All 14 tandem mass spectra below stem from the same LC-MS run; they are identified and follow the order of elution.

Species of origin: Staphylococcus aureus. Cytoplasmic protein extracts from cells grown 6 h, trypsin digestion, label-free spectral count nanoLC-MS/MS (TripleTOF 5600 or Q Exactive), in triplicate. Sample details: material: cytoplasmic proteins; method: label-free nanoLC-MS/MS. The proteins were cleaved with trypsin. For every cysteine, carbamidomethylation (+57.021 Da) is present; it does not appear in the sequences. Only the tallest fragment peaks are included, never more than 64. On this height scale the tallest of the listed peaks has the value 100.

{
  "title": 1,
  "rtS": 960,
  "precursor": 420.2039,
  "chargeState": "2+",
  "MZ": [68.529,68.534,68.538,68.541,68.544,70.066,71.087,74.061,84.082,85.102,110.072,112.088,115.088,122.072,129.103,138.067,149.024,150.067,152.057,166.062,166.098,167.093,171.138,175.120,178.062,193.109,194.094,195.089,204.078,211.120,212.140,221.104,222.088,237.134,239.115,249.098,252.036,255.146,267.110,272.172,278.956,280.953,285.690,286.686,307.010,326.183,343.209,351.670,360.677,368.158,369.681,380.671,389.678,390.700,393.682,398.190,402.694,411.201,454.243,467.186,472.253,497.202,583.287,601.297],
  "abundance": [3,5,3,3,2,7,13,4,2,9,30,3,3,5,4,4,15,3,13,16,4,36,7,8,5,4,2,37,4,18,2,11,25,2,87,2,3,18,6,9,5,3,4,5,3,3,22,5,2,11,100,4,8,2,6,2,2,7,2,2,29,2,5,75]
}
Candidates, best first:
- THEEAPR	99%
Mass error: -0.1 ppm
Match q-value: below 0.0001
Species: Staphylococcus aureus
Observed mass: 838.393 Da
Matched peaks: 175.120 = y1, 272.172 = y2, 343.209 = y3, 472.253 = y4, 601.297 = y5, 369.681 = y6(2+), 239.115 = b2, 368.158 = b3, 497.202 = b4, 255.146 = y2-17, 326.183 = y3-17, 454.243 = y4-18, 583.287 = y5-18, 360.677 = y6-18(2+), 221.104 = b2-18, 74.061 = a1, 211.120 = a2, 411.201 = parent-18(2+), 249.098 = int. HE-18, 267.110 = int. HE, 70.066 = P immonium, 110.072 = H immonium, 112.088 = R-17 immonium

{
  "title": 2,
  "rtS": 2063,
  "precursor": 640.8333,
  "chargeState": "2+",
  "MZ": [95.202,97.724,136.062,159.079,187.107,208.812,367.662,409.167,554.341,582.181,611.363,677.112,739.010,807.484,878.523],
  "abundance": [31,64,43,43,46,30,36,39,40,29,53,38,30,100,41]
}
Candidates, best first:
- ASEDAPVGPGPRK	90%
Mass error: -0.0 ppm
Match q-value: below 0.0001
Species: Staphylococcus aureus
Observed mass: 1279.652 Da
Matched peaks: 554.341 = y5, 611.363 = y6, 807.484 = y8, 878.523 = y9, 159.079 = b2

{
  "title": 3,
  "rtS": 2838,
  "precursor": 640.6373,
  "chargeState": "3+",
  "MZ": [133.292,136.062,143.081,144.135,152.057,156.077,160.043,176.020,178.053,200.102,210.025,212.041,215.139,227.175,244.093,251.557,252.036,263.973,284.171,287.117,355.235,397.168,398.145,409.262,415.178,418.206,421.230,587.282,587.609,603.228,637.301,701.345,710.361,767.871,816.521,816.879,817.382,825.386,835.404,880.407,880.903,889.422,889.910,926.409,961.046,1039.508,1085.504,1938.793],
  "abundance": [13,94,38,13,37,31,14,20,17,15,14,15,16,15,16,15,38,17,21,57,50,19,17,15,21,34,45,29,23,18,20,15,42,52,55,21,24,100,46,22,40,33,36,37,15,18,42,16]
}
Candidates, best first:
- AAQDDTQRAGAPTTDHHK	90%
Mass error: +1.0 ppm
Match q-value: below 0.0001
Observed mass: 1918.890 Da
Matched peaks: 284.171 = y2, 421.230 = y3, 637.301 = y5, 835.404 = y7, 418.206 = y7(2+), 710.361 = y13(2+), 767.871 = y14(2+), 825.386 = y15(2+), 889.422 = y16(2+), 143.081 = b2, 1085.504 = b11, 701.345 = y13-18(2+), 816.879 = y15-17(2+), 880.407 = y16-18(2+), 880.903 = y16-17(2+), 200.102 = int. AQ, 244.093 = int. QD, 817.382 = y15-17(2+)+i

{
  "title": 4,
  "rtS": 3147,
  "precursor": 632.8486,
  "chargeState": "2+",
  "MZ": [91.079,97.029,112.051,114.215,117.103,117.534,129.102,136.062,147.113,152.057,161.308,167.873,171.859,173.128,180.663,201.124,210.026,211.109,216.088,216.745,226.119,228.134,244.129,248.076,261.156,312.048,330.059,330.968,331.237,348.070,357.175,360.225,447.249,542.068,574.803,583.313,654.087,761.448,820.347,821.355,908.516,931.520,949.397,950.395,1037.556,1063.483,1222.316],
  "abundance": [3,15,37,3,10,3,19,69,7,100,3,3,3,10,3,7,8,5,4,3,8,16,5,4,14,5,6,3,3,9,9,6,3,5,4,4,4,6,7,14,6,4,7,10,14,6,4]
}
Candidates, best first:
- VQEFKSSVVNK	99%
Mass error: +0.3 ppm
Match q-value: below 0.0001
Observed mass: 1263.683 Da
Matched peaks: 147.113 = y1, 261.156 = y2, 360.225 = y3, 761.448 = y7, 908.516 = y8, 1037.556 = y9, 583.313 = y10(2+), 228.134 = b2, 357.175 = b3, 129.102 = y1-18, 244.129 = y2-17, 574.803 = y10-17(2+), 211.109 = b2-17

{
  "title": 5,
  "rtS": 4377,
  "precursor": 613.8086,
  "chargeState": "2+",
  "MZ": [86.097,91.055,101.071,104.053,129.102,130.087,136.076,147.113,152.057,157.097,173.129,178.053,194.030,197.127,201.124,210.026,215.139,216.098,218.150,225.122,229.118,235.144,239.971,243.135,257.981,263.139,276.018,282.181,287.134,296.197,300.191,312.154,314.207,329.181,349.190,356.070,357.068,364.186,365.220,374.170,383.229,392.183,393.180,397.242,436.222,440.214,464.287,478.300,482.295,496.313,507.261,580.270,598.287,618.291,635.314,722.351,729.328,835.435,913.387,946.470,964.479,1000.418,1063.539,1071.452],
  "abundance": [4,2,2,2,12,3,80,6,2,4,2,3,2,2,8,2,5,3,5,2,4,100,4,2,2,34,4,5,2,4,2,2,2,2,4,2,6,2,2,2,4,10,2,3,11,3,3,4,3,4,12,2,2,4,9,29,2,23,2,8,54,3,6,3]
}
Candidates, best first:
- YVELSQASMAK	99%
Mass error: +1.1 ppm
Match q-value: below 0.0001
Species: Staphylococcus aureus
Observed mass: 1225.603 Da
Matched peaks: 147.113 = y1, 218.150 = y2, 349.190 = y3, 436.222 = y4, 507.261 = y5, 635.314 = y6, 722.351 = y7, 835.435 = y8, 964.479 = y9, 1063.539 = y10, 263.139 = b2, 392.183 = b3, 129.102 = y1-18, 130.087 = y1-17, 201.124 = y2-17, 618.291 = y6-17, 946.470 = y9-18, 374.170 = b3-18, 235.144 = a2, 364.186 = a3, 215.139 = int. EL-28, 216.098 = int. SQ, 225.122 = int. EL-18, 229.118 = int. VE, 243.135 = int. EL, 287.134 = int. SQA, 329.181 = int. LSQ, 86.097 = L/I immonium, 101.071 = Q immonium, 104.053 = M immonium, 136.076 = Y immonium

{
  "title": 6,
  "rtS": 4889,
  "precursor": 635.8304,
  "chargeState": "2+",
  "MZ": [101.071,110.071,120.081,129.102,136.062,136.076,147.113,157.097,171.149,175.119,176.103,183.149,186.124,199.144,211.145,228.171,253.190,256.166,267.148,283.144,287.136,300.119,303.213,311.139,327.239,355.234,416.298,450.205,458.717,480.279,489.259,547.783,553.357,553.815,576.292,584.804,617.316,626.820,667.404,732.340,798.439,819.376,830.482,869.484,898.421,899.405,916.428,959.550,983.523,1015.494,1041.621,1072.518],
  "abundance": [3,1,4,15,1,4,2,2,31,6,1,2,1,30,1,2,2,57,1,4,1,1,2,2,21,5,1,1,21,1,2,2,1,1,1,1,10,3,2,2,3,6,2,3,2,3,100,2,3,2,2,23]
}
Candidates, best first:
- VVGVPSDQWQR	99%
Mass error: -0.3 ppm
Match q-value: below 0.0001
Observed mass: 1269.646 Da
Matched peaks: 175.119 = y1, 489.259 = y3, 617.316 = y4, 732.340 = y5, 819.376 = y6, 916.428 = y7, 458.717 = y7(2+), 1015.494 = y8, 1072.518 = y9, 199.144 = b2, 256.166 = b3, 355.234 = b4, 898.421 = y7-18, 899.405 = y7-17, 450.205 = y7-17(2+), 171.149 = a2, 228.171 = a3, 327.239 = a4, 626.820 = parent-18(2+), 129.102 = int. VG-28, 157.097 = int. VG, 300.119 = int. PSD, 101.071 = Q immonium

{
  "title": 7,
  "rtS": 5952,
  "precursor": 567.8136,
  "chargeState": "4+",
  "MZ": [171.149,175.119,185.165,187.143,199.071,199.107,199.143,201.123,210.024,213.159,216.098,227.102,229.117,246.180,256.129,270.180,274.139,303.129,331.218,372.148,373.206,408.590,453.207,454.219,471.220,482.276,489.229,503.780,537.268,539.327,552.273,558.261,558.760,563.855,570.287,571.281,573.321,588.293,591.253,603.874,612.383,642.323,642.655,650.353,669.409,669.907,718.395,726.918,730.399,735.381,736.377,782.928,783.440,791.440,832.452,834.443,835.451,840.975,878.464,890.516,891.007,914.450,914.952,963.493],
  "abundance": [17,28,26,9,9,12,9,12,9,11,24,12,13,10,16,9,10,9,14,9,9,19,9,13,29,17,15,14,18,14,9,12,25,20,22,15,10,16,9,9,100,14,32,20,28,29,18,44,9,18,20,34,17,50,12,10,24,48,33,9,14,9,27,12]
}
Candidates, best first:
- TNSSVVVEDNPAIRGQINKVK	99%
Mass error: +0.9 ppm
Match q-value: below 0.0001
Species: Staphylococcus aureus
Observed mass: 2267.225 Da
Matched peaks: 246.180 = y2, 563.855 = y10(2+), 612.383 = y11(2+), 408.590 = y11(3+), 669.409 = y12(2+), 726.918 = y13(2+), 791.440 = y14(2+), 840.975 = y15(2+), 890.516 = y16(2+), 216.098 = b2, 303.129 = b3, 489.229 = b5, 588.293 = b6, 603.874 = y11-17(2+), 718.395 = y13-17(2+), 782.928 = y14-17(2+), 832.452 = y15-17(2+), 199.071 = b2-17, 372.148 = b4-18, 471.220 = b5-18, 570.287 = b6-18, 571.281 = b6-17, 171.149 = int. VV-28, 199.143 = int. VV, 201.123 = int. VE-28, 229.117 = int. VE, 256.129 = int. SSV-18, 274.139 = int. SSV, 373.206 = int. SSVV, 669.907 = y12(2+)+i

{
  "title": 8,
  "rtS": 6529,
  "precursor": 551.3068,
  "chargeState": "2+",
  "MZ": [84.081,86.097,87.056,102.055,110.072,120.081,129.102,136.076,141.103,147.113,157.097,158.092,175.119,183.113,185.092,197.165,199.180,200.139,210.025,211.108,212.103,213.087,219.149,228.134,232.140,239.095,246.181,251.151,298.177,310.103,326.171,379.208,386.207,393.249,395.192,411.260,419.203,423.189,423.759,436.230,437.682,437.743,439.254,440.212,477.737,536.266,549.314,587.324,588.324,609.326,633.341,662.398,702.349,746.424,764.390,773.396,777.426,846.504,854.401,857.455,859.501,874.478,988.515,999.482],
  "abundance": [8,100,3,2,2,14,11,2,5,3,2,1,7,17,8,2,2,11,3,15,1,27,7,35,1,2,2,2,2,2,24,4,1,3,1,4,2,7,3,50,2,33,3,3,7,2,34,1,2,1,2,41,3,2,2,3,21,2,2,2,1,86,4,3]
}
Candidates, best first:
- INPDLIGGFR	99%
Mass error: +1.1 ppm
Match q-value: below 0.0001
Species: Staphylococcus aureus
Observed mass: 1100.599 Da
Matched peaks: 175.119 = y1, 379.208 = y3, 436.230 = y4, 549.314 = y5, 662.398 = y6, 777.426 = y7, 874.478 = y8, 437.743 = y8(2+), 988.515 = y9, 228.134 = b2, 440.212 = b4, 158.092 = y1-17, 419.203 = y4-17, 857.455 = y8-17, 211.108 = b2-17, 423.189 = b4-17, 536.266 = b5-17, 200.139 = a2, 185.092 = int. PD-28, 212.103 = int. NP, 213.087 = int. PD, 326.171 = int. PDL, 439.254 = int. PDLI, 86.097 = L/I immonium, 87.056 = N immonium, 120.081 = F immonium

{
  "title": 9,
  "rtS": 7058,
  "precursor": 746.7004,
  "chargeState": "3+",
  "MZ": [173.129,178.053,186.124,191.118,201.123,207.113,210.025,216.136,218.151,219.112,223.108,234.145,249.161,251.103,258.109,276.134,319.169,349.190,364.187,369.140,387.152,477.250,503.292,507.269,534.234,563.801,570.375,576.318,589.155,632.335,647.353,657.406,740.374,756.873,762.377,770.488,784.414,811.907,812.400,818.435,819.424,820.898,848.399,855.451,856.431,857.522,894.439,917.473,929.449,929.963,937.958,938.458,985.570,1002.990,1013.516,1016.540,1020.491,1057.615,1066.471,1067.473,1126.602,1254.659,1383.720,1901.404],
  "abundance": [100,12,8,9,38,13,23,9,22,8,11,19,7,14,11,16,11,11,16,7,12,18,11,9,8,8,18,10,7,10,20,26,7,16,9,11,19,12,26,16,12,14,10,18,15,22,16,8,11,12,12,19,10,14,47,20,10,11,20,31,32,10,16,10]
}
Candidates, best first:
- SLYSFQEEQLGTAHAVQMAK	99%
Mass error: +0.3 ppm
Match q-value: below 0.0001
Observed mass: 2237.079 Da
Matched peaks: 218.151 = y2, 349.190 = y3, 477.250 = y4, 576.318 = y5, 647.353 = y6, 784.414 = y7, 855.451 = y8, 1013.516 = y10, 507.269 = y10(2+), 1126.602 = y11, 563.801 = y11(2+), 1254.659 = y12, 1383.720 = y13, 756.873 = y14(2+), 820.898 = y15(2+), 894.439 = y16(2+), 937.958 = y17(2+), 201.123 = b2, 364.187 = b3, 811.907 = y15-18(2+), 812.400 = y15-17(2+), 929.449 = y17-17(2+), 173.129 = a2, 223.108 = int. YS-28, 251.103 = int. YS, 258.109 = int. QE, 276.134 = int. FQ, 369.140 = int. QEE-18, 387.152 = int. QEE, 938.458 = y17(2+)+i

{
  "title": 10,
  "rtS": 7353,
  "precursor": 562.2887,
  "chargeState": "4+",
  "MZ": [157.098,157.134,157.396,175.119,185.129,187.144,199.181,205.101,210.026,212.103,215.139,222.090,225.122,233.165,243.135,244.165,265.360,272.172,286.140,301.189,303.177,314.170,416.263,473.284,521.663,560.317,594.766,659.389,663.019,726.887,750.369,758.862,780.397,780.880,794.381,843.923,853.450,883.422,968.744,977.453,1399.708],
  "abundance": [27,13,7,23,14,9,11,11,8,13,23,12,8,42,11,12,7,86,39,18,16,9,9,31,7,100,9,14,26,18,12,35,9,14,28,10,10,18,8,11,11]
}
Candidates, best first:
- IAELGTMHRYEASGAVSGLQR	90%
Mass error: -0.7 ppm
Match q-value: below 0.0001
Species: Staphylococcus aureus
Observed mass: 2245.126 Da
Matched peaks: 175.119 = y1, 303.177 = y2, 416.263 = y3, 473.284 = y4, 560.317 = y5, 659.389 = y6, 185.129 = b2, 314.170 = b3, 758.862 = b14(2+), 794.381 = b15(2+), 843.923 = b16(2+), 157.134 = a2

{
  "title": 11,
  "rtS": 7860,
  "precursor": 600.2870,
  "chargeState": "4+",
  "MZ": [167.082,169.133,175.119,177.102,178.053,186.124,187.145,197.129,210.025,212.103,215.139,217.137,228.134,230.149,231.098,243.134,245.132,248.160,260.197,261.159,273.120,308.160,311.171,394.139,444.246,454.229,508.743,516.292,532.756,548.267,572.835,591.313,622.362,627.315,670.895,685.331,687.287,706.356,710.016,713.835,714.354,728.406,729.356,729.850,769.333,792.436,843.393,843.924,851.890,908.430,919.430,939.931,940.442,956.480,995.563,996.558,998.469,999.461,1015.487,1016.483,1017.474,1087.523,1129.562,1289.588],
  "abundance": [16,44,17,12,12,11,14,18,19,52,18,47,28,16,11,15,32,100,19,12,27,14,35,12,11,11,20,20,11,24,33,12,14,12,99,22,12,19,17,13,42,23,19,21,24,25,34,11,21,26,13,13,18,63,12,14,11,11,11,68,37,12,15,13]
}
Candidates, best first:
- TGNPNVIFEHCLPSFHNADTK	99%
Mass error: +0.7 ppm
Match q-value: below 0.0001
Observed mass: 2397.119 Da
Matched peaks: 248.160 = y2, 548.267 = y5, 685.331 = y6, 919.430 = y8, 1016.483 = y9, 508.743 = y9(2+), 1129.562 = y10, 1289.588 = y11, 713.835 = y12(2+), 851.890 = y14(2+), 908.430 = y15(2+), 273.120 = b3, 230.149 = y2-18, 998.469 = y9-18, 999.461 = y9-17, 769.333 = y13-18(2+), 311.171 = int. PNV

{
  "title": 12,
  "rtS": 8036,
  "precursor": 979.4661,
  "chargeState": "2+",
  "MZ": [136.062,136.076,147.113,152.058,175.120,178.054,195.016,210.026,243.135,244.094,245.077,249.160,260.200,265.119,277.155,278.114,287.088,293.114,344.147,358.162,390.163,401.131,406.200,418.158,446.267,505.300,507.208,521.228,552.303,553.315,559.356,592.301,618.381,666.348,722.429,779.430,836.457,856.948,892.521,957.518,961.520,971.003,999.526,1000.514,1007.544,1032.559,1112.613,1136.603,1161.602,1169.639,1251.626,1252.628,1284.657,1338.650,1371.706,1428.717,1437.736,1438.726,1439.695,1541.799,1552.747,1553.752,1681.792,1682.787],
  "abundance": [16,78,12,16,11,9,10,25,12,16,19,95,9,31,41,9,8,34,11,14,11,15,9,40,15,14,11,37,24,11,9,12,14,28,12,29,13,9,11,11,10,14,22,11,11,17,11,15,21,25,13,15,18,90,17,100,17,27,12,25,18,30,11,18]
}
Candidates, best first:
- YLEDVSDEDIINYEIK	99%
Mass error: -1.4 ppm
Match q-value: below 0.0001
Species: Staphylococcus aureus
Observed mass: 1956.918 Da
Matched peaks: 147.113 = y1, 260.200 = y2, 552.303 = y4, 666.348 = y5, 779.430 = y6, 892.521 = y7, 1007.544 = y8, 1136.603 = y9, 1251.626 = y10, 1338.650 = y11, 1437.736 = y12, 1552.747 = y13, 1681.792 = y14, 277.155 = b2, 406.200 = b3, 521.228 = b4, 249.160 = a2, 344.147 = int. EDV, 358.162 = int. LED, 136.076 = Y immonium, 1252.628 = y10+i, 1553.752 = y13+i, 1682.787 = y14+i
Probable co-eluting peptide: SSNEIGSDGLYNYISAIR, 2+, precursor 979.98. Ions: 175.120 = y1, 418.158 = b4, 559.356 = y5, 722.429 = y6, 999.526 = y8, 1112.613 = y9, 1169.639 = y10, 1371.706 = y12, 1428.717 = y13, 1541.799 = y14

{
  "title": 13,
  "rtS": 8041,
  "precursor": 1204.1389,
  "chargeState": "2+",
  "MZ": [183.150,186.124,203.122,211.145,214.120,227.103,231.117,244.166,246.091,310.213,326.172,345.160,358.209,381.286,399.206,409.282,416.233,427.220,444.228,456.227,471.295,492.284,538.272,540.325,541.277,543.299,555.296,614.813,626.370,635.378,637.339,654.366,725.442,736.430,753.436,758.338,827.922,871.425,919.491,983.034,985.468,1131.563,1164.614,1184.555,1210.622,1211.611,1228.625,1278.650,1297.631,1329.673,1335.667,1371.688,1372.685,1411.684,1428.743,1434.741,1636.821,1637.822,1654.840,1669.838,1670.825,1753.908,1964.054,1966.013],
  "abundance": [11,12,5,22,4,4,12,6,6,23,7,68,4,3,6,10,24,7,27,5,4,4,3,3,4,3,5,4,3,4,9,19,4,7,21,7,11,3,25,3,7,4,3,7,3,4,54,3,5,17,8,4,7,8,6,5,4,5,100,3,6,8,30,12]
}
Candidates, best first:
- VMNVPIVPEVTPPDGLYDINPK	99%
Mass error: +5.3 ppm
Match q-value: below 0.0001
Species: Staphylococcus aureus
Observed mass: 2406.263 Da
Matched peaks: 244.166 = y2, 358.209 = y3, 471.295 = y4, 919.491 = y8, 1131.563 = y10, 1228.625 = y11, 614.813 = y11(2+), 1329.673 = y12, 1428.743 = y13, 1654.840 = y15, 827.922 = y15(2+), 1753.908 = y16, 1964.054 = y18, 231.117 = b2, 345.160 = b3, 444.228 = b4, 541.277 = b5, 654.366 = b6, 753.436 = b7, 1210.622 = y11-18, 1636.821 = y15-18, 1637.822 = y15-17, 637.339 = b6-17, 203.122 = a2, 416.233 = a4, 626.370 = a6, 725.442 = a7, 183.150 = int. PI-28, 186.124 = int. NV-28, 211.145 = int. PI, 214.120 = int. NV, 227.103 = int. PE, 246.091 = int. MN, 310.213 = int. VPI, 326.172 = int. VPE, 409.282 = int. VPIV, 427.220 = int. PEVT, 635.378 = int. PIVPEV

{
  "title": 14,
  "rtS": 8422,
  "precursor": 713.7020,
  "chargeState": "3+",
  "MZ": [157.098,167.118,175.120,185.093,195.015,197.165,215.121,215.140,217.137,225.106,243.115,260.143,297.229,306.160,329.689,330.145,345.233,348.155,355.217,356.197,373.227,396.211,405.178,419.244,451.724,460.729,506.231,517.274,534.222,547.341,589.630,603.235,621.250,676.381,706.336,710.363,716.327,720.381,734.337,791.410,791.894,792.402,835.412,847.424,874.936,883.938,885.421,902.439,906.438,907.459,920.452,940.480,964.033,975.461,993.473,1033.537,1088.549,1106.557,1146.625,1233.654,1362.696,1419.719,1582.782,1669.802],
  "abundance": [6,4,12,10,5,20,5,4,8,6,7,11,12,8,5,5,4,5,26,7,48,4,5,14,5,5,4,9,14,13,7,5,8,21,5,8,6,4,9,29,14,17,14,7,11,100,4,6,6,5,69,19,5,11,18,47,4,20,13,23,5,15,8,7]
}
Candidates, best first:
- KMIPSYGESLIEDEKLMR	99%
Mass error: +4.2 ppm
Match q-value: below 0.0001
Species: Staphylococcus aureus
Observed mass: 2138.084 Da
Matched peaks: 175.120 = y1, 306.160 = y2, 419.244 = y3, 547.341 = y4, 676.381 = y5, 791.410 = y6, 396.211 = y6(2+), 920.452 = y7, 460.729 = y7(2+), 1033.537 = y8, 517.274 = y8(2+), 1146.625 = y9, 1233.654 = y10, 1362.696 = y11, 1419.719 = y12, 710.363 = y12(2+), 1582.782 = y13, 791.894 = y13(2+), 1669.802 = y14, 835.412 = y14(2+), 883.938 = y15(2+), 589.630 = y15(3+), 940.480 = y16(2+), 260.143 = b2, 373.227 = b3, 720.381 = b6, 906.438 = b8, 993.473 = b9, 1106.557 = b10, 329.689 = y5-18(2+), 902.439 = y7-18, 451.724 = y7-18(2+), 874.936 = y15-18(2+), 243.115 = b2-17, 355.217 = b3-18, 356.197 = b3-17, 975.461 = b9-18, 1088.549 = b10-18, 345.233 = a3, 157.098 = int. PS-28, 185.093 = int. PS, 330.145 = int. PSY-18, 348.155 = int. PSY, 405.178 = int. PSYG, 534.222 = int. PSYGE, 621.250 = int. PSYGES, 792.402 = y13(2+)+i